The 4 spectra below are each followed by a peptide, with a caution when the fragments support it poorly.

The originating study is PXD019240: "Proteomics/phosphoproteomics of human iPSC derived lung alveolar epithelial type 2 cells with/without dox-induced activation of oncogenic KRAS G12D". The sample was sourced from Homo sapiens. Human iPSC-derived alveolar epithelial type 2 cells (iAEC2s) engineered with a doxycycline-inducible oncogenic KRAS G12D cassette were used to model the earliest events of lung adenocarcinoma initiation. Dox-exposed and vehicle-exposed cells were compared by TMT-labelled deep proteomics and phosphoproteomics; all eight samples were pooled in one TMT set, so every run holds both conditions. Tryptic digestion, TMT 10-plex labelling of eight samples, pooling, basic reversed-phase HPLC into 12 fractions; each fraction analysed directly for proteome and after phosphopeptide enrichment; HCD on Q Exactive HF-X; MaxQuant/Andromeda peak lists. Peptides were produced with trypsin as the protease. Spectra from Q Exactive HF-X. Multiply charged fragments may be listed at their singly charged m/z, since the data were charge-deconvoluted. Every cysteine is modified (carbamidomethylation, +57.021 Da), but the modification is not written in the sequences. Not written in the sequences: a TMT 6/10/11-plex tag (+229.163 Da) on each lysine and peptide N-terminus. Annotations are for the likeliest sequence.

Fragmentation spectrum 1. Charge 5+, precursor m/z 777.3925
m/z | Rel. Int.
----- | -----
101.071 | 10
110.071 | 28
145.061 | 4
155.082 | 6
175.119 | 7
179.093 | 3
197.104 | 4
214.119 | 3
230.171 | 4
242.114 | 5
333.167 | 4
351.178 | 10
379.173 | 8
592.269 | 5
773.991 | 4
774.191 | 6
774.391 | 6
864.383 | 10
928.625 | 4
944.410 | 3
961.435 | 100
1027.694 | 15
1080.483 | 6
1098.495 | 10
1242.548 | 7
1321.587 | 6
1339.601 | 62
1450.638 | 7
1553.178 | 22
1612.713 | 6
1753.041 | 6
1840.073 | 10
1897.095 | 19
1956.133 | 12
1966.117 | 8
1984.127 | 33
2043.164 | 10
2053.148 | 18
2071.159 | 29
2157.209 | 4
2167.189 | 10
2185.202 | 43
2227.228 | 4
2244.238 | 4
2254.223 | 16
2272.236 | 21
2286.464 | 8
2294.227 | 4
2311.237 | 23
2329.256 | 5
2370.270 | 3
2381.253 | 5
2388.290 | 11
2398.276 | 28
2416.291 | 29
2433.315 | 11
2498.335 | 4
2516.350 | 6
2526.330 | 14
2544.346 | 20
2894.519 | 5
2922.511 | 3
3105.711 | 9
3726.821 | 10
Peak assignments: Imm-Q (101.071), Imm-H (110.071), internal GS (145.061), internal PG (155.082), y1 (175.119), intact tag (230.171), internal PGS (242.114), internal PGSH (379.173), y6 (592.269), prec-NH3⁵⁺ (773.991), prec-NH3⁵⁺ iso1 (774.191), prec-NH3⁵⁺ iso2 (774.391), y9 (864.383), b4 (928.625), y10-NH3 (944.410), y10 (961.435), b5 (1027.694), y11-H2O (1080.483), y11 (1098.495), y13 (1242.548), y14-H2O (1321.587), y14 (1339.601), y15-NH3 (1450.638), b13 (1753.041), b14 (1840.073), b15 (1897.095), a16 (1956.133), b16-H2O (1966.117), b16 (1984.127), a17 (2043.164), b17-H2O (2053.148), b17 (2071.159), a18 (2157.209), b18-H2O (2167.189), b18 (2185.202), a19 (2244.238), b19-H2O (2254.223), b19 (2272.236), b20-H2O (2311.237), b20 (2329.256), a21 (2388.290), b21-H2O (2398.276), b21 (2416.291), a22 (2516.350), b22-H2O (2526.330), b22 (2544.346), a26 (2894.519), b26 (2922.511)
Rank 1: VEKLVPRPGSGSSSGSSNSGSQPGSHPGSQSGSGER
Confidence: very high
Other candidates: none
Intensity explained: 87% | Protein match: Mitogen-activated protein kinase kinase kinase kinase 4 (MAP4K4, O95819) | Residues: 668-703 | Order not shown by the fragments: V1-L4, P6-S13, G24-S25, G28-Q30, S31-E35

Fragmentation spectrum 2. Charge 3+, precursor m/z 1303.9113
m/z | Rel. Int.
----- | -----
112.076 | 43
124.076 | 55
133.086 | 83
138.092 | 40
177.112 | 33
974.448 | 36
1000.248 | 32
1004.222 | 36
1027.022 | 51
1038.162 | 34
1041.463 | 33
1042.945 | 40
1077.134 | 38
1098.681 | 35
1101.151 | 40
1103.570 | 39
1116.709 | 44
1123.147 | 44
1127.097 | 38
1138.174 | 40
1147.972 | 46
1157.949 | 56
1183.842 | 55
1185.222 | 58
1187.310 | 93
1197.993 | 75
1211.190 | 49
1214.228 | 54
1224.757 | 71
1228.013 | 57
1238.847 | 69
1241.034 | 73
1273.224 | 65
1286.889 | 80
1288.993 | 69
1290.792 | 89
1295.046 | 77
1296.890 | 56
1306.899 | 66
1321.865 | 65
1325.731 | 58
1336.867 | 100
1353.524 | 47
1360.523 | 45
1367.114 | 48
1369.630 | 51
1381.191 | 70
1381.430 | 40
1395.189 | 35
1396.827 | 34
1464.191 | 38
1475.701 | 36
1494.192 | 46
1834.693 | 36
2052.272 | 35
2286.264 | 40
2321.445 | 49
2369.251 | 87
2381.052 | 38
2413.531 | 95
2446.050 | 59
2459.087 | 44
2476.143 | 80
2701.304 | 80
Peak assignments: no ion series assigned
Rank 1: no reliable match

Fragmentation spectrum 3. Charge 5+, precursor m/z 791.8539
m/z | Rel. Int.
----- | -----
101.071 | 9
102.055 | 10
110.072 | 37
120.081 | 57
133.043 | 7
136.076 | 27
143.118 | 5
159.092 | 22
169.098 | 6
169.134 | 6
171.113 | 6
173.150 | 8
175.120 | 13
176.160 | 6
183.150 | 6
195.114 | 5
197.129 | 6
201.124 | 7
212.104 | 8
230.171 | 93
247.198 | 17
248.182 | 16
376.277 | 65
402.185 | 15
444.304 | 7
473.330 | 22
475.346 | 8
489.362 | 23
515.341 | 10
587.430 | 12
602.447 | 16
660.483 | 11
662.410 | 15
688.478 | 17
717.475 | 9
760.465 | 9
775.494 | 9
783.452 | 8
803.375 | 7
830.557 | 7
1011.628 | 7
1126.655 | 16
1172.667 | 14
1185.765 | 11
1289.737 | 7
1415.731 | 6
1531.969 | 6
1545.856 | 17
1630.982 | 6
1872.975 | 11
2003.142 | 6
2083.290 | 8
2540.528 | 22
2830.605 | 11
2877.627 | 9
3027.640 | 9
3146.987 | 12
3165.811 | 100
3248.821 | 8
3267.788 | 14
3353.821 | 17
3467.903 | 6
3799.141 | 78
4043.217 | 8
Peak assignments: Imm-E (102.055), Imm-F (120.081), Imm-C(cam) (133.043), intact tag (230.171), y1 (376.277), y2 (489.362), b1 (587.430), y3 (602.447), a2 (660.483), b2 (688.478), y4 (717.475), y5 (830.557), b5 (1011.628), b6 (1126.655), b8 (1415.731), b12 (1872.975), y15 (2083.290), y19 (2540.528), y25 (3267.788), b24 (3353.821)
Rank 1: KTPPEDCEGPFRPAEILKEGSVLDILK
Confidence: high
Other candidates: none
Intensity explained: 40% | Protein match: Nuclear pore complex protein Nup153 (NUP153, P49790) | Residues: 587-613 | Order not shown by the fragments: P3-E5, C7-E8, G9-R12, P13-V22

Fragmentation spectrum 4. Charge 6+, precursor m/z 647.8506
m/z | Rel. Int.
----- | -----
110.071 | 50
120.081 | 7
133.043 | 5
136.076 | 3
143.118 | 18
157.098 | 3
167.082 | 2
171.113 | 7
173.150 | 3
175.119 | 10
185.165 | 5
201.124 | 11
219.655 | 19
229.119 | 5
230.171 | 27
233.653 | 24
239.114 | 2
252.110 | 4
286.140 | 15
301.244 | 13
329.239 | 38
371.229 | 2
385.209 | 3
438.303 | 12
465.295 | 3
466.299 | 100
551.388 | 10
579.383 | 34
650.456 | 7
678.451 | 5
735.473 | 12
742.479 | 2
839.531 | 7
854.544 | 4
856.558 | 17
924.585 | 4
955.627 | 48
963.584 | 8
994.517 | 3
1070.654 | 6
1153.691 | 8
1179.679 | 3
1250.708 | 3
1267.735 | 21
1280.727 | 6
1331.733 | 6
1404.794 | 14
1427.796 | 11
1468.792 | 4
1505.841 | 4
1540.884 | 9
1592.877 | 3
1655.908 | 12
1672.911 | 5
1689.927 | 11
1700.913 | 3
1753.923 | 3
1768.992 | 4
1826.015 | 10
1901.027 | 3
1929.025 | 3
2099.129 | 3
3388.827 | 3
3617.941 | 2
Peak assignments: no ion series assigned
Rank 1: none found